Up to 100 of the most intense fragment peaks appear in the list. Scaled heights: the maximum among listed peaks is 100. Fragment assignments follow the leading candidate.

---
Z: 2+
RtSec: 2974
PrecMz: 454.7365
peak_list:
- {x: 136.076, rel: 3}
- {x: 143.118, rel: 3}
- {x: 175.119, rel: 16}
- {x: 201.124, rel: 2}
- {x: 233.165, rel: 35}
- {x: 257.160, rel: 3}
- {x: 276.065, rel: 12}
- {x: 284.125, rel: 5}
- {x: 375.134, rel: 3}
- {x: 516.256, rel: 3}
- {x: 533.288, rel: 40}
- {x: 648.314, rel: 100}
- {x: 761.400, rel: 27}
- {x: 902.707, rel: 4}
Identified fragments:
175.119  y1 +R
533.288  y4 +C[Carbamidomethyl]VV
648.314  y5 +D
761.400  y6 +L
257.160  y2-NH3
516.256  y4-NH3
233.165  a2
276.065  int. DC[Carbamidomethyl]
375.134  int. DC[Carbamidomethyl]V
Suggested sequence: FLDC[Carbamidomethyl]VVR - high
Modified residues: carbamidomethylation on C4
Chemical formula: C40H65N11O11S
Calculated mass: 907.4586 Da
Explained intensity: 93%
Backbone bonds with an ion: 4 of 6
Protein match: Kelch-like protein 40 (Klhl40, Q9D783)
Organism: Mus musculus
Observed mass: 907.458 Da
Order taken from the database: C4-V6

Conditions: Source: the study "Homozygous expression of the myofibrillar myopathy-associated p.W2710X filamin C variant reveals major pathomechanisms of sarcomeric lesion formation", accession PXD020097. Species of origin: Mus musculus. The study examines homozygous knock-in mice carrying the myofibrillar myopathy-associated filamin C p.W2711X truncation to uncover mechanisms of sarcomeric lesion formation. Type I and type II fibers were laser-microdissected from soleus muscle of homozygous and wild-type mice and compared by label-free spectral-counting proteomics. Sample details: material: soleus muscle fiber sarcoplasm, laser-microdissected; extract: tryptic digest. Cleaved with trypsin. Acquisition instrument: Q Exactive.